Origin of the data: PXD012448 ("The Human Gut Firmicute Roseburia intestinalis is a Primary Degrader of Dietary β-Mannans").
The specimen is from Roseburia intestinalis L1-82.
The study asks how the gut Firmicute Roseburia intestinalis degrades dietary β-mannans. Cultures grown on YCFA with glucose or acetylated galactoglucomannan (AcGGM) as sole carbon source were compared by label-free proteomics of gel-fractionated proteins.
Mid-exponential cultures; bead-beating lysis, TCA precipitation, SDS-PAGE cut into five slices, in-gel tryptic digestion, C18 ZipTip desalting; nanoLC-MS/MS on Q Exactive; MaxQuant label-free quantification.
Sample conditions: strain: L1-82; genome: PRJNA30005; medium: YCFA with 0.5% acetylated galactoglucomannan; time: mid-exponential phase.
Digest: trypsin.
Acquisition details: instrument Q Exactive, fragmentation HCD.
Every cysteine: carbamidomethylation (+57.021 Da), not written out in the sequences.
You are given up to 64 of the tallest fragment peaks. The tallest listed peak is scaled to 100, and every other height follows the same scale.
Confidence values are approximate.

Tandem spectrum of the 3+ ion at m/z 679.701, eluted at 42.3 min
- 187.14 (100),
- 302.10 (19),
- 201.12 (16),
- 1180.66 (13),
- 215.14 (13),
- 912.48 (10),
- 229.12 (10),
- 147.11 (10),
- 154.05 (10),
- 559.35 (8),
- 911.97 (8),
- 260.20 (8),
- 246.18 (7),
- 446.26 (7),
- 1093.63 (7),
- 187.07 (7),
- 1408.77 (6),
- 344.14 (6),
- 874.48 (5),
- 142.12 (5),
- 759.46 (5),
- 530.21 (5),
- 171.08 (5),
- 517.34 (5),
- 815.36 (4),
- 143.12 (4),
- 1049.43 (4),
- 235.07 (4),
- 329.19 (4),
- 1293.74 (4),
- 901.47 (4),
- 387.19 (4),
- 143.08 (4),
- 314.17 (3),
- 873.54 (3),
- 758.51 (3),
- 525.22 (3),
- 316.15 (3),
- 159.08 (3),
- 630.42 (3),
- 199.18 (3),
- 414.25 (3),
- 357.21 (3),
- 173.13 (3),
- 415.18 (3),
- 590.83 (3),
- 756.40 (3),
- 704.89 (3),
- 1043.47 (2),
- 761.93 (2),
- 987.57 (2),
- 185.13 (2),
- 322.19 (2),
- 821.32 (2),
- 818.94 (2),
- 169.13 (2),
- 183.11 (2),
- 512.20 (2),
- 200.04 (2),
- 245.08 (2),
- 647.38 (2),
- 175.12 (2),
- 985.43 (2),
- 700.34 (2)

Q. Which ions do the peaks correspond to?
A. {"y1": 147.11, "int. GT": 159.08, "int. LS-CO": 173.13, "int. LS-H2O": 183.11, "int. GE": 187.07, "a2": 187.14, "int. LS": 201.12, "b2": 215.14, "int. DI": 229.12, "int. ED": 245.08, "y2": 260.20, "int. GED": 302.10, "int. DLS": 316.15, "int. DID": 344.14, "int. DKL": 357.21, "int. IGED": 415.18, "y5": 517.34, "y11++": 590.83, "y6": 630.42, "y12++": 647.38, "y13++": 704.89, "y7": 758.51, "y15++": 818.94, "y8": 873.54, "y17++": 911.97, "y17++ isotope": 912.48, "y10": 1093.63, "y11": 1180.66, "y12": 1293.74, "y13": 1408.77}

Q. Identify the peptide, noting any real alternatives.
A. TIGEDIDLSGYDKLGTVIK (near certain, 99%)